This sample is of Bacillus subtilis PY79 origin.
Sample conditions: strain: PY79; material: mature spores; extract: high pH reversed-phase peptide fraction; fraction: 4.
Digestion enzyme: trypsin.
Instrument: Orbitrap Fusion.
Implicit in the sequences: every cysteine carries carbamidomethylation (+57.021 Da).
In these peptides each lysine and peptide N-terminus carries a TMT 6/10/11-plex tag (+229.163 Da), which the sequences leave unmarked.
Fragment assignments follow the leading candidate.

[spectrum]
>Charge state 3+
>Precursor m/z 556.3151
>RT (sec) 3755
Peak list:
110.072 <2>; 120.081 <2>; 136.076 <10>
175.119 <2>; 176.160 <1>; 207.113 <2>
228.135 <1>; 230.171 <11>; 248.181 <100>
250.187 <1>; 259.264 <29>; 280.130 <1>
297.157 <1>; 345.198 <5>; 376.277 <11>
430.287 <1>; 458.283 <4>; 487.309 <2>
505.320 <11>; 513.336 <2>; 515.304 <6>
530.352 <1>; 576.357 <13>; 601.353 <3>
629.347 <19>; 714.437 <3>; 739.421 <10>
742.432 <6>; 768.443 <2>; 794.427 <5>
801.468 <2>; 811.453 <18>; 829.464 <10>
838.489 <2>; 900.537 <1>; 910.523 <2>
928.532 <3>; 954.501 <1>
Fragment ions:
- imm. Y, 136.076
- NL internal, 228.135
- tag ion, 230.171
- b1, 345.198
- y1, 376.277
- a2, 430.287
- b2, 458.283
- a3, 487.309
- y2, 505.320
- b3, 515.304
- y3, 576.357
- a4, 601.353
- b4, 629.347
- a5, 714.437
- y4, 739.421
- b5, 742.432
- a6, 801.468
- b6-H2O, 811.453
- b6, 829.464
- y5, 838.489
- a7, 900.537
- b7-H2O, 910.523
- b7, 928.532
Match: DIGNLSVYAEK (prob. 0.90)
PTMs: only the fixed ones
Calculated mass: 1665.9343 Da
Precursor mass error: -6.5 ppm
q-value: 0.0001
Taxon: Bacillus subtilis
Neutral mass: 1665.923 Da
Order taken from the database: none